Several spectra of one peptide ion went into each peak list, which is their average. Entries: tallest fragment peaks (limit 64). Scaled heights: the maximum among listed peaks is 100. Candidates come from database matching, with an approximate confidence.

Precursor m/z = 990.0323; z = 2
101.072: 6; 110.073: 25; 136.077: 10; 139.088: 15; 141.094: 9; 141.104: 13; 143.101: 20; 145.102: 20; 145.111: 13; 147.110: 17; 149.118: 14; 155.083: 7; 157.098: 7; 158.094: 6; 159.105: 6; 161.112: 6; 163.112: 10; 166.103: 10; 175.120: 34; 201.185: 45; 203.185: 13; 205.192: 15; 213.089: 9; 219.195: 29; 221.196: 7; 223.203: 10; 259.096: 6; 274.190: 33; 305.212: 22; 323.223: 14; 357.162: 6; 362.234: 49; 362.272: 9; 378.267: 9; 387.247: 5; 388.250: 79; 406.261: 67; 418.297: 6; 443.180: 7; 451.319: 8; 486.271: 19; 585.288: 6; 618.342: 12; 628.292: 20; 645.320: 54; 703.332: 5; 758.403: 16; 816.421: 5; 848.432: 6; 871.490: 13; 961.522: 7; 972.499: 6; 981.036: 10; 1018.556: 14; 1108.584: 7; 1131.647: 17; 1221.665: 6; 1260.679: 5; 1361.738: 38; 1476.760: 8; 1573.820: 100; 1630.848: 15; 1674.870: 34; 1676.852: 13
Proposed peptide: (+304.21)-TPDTELFLLPGMANR
Probability: 99%
Also possible: nothing close
Modifications: an iTRAQ 8-plex tag on the N-terminus | Molecular formula: C81[13C]7H143N22[15N]O26S | Calculated monoisotopic mass: 1978.0501 Da | Share of listed intensity explained: 43% | From protein: Uncharacterized protein YjgR (yjgR, P39342) | Protein's organism: Escherichia coli | Residues whose order the peaks leave open: P10-N14
Assigned peaks: 158.09 -> y(1)-NH3; 175.12 -> y(1); 305.21 -> tag ion; 357.16 -> int(PGMA); 378.27 -> a(1); 406.26 -> b(1); 443.18 -> int(PDTE); 618.34 -> b(3); 628.29 -> y(6)-NH3; 645.32 -> y(6); 703.33 -> int(PDTELF); 758.40 -> y(7); 848.43 -> b(5); 871.49 -> y(8); 961.52 -> b(6); 981.04 -> parent-H2O++; 1018.56 -> y(9); 1108.58 -> b(7); 1131.65 -> y(10); 1221.67 -> b(8); 1260.68 -> y(11); 1361.74 -> y(12); 1476.76 -> y(13); 1573.82 -> y(14)

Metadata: Taxonomy: Escherichia coli. Note that fragmentation was by HCD.